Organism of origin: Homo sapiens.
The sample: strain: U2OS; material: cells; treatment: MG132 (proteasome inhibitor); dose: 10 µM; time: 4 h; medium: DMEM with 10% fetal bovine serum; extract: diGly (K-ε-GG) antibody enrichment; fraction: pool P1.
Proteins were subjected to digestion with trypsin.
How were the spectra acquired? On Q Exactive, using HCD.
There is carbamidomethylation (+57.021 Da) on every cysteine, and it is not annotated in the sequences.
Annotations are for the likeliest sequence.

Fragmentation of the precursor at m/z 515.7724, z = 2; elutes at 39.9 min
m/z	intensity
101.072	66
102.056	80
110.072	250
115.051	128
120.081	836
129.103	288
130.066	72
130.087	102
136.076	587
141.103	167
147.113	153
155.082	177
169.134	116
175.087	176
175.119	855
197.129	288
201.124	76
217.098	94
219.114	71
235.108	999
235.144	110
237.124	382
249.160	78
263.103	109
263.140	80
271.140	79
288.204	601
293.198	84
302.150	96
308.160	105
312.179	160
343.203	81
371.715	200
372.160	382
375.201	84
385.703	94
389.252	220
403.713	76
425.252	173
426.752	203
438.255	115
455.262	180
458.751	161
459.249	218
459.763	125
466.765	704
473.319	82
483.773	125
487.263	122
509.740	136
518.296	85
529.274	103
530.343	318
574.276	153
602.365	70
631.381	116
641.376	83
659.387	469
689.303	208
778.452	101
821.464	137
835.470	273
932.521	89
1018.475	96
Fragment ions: 175.119 y1 +R, 288.204 y2 +L, 530.343 y3 +K(+114.04), 659.387 y4 +E, 403.713 y5(2+) +M(+15.99), 372.160 b3 +(-17.03)-QLM(+15.99), 641.376 y4-H2O, 371.715 y5-CH4SO(2+), 308.160 b3-CH4SO, 197.129 a2, 483.773 parent-CH4SO(2+), 101.072 immonium Q, 102.056 immonium E
Top candidate: (-17.03)-QLM(+15.99)EK(+114.04)LR
Confidence: 0.99
Competing matches: none
Mods: cyclisation to pyroglutamate on the N-terminus, oxidation on M3 and a diglycine remnant of ubiquitin on K5
Precursor mass error: +2.5 ppm
Explained intensity: 28%
Backbone bonds with an ion: 5 of 6
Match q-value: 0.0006
Observed mass: 1029.530 Da
Order not shown by the fragments: Q1-L2